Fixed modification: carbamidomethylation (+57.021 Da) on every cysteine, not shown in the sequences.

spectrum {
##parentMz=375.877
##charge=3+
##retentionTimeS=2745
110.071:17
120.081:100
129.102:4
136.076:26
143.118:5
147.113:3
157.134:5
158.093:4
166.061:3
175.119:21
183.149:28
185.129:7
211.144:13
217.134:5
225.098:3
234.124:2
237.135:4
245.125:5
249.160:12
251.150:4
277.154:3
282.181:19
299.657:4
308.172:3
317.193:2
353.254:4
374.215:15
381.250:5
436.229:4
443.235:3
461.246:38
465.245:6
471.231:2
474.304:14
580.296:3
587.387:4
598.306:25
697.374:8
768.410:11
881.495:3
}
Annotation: 175.119 (y1) | 317.193 (y3) | 374.215 (y4) | 461.246 (y5) | 598.306 (y6) | 299.657 (y6++) | 697.374 (y7) | 768.410 (y8) | 881.495 (y9) | 158.093 (y1-NH3) | 443.235 (y5-H2O) | 580.296 (y6-H2O) | 217.134 (a2) | 157.134 (int(LA-CO)) | 183.149 (int(PL-CO)) | 185.129 (int(LA)) | 211.144 (int(PL)) | 225.098 (int(HS)) | 237.135 (int(VH)) | 282.181 (int(PLA)) | 308.172 (int(AVH)) | 381.250 (int(PLAV)) | 110.071 (imm H) | 120.081 (imm F)
Interpretation: FPLAVHSGAAR [high]
Modifications: none
Molecular formula: C51H80N16O13
Protein: Peroxisomal trans-2-enoyl-CoA reductase (PECR, Q9BY49)
Residues: 165-175
Taxon: Homo sapiens
Residues the ladder does not order: F1-P2

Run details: The sample material stems from Homo sapiens. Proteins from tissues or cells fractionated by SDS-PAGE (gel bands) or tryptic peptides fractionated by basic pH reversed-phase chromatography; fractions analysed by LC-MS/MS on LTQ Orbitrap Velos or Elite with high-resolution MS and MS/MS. The sample: clinical group: histologically normal; time: adult; material: liver; extract: basic reversed-phase peptide fractionation; method: basic reversed-phase fractionation, LTQ Orbitrap Elite; fraction: 19. The experiment used HCD for fragmentation.